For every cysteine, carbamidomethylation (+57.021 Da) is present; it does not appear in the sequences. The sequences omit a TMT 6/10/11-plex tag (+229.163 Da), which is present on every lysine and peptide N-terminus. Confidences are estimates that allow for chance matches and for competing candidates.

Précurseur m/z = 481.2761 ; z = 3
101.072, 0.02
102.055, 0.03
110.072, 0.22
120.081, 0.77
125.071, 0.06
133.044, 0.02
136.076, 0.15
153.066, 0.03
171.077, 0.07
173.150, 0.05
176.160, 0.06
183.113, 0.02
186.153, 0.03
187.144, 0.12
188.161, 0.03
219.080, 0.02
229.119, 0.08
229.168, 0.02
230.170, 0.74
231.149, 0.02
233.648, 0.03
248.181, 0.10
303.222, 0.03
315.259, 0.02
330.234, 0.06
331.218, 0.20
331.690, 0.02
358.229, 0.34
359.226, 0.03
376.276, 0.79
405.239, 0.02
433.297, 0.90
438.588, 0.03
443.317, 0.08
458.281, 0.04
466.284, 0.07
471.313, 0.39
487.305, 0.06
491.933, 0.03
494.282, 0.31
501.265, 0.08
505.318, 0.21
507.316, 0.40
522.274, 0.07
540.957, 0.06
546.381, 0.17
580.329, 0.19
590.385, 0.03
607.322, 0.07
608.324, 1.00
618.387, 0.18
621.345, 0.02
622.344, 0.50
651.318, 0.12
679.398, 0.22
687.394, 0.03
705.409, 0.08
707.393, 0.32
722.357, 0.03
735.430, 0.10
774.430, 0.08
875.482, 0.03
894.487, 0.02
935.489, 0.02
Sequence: TYNVLDMK (firm, 99%)
Monoisotopic mass: 1440.8052 Da; Share of listed intensity explained: 50%; Bond coverage: 7 of 7; From protein: C4a anaphylatoxin (A0ABI7YU38); Location: 1487-1494
Fragment matches:
101.072, 0.02 <?>
102.055, 0.03 <?>
110.072, 0.22 <?>
120.081, 0.77 <?>
125.071, 0.06 <?>
133.044, 0.02 <?>
136.076, 0.15 <Imm-Y>
153.066, 0.03 <?>
171.077, 0.07 <?>
173.150, 0.05 <?>
176.160, 0.06 <?>
183.113, 0.02 <?>
186.153, 0.03 <?>
187.144, 0.12 <?>
188.161, 0.03 <?>
219.080, 0.02 <?>
229.119, 0.08 <internal LD>
229.168, 0.02 <?>
230.170, 0.74 <cleaved tag>
231.149, 0.02 <?>
233.648, 0.03 <?>
248.181, 0.10 <?>
303.222, 0.03 <a1>
315.259, 0.02 <?>
330.234, 0.06 <?>
331.218, 0.20 <b1>
331.690, 0.02 <?>
358.229, 0.34 <?>
359.226, 0.03 <?>
376.276, 0.79 <y1>
405.239, 0.02 <?>
433.297, 0.90 <?>
438.588, 0.03 <?>
443.317, 0.08 <?>
458.281, 0.04 <?>
466.284, 0.07 <a2>
471.313, 0.39 <?>
487.305, 0.06 <?>
491.933, 0.03 <?>
494.282, 0.31 <b2>
501.265, 0.08 <?>
505.318, 0.21 <?>
507.316, 0.40 <y2>
522.274, 0.07 <?>
540.957, 0.06 <?>
546.381, 0.17 <?>
580.329, 0.19 <a3>
590.385, 0.03 <?>
607.322, 0.07 <?>
608.324, 1.00 <b3>
618.387, 0.18 <?>
621.345, 0.02 <?>
622.344, 0.50 <y3>
651.318, 0.12 <?>
679.398, 0.22 <a4>
687.394, 0.03 <?>
705.409, 0.08 <?>
707.393, 0.32 <b4>
722.357, 0.03 <?>
735.430, 0.10 <y4>
774.430, 0.08 <?>
875.482, 0.03 <?>
894.487, 0.02 <?>
935.489, 0.02 <?>

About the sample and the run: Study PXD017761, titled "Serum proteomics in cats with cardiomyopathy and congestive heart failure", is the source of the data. Biological source: Felis catus. Conditions of this sample: material: serum. Digest: trypsin. Instrument | Q Exactive.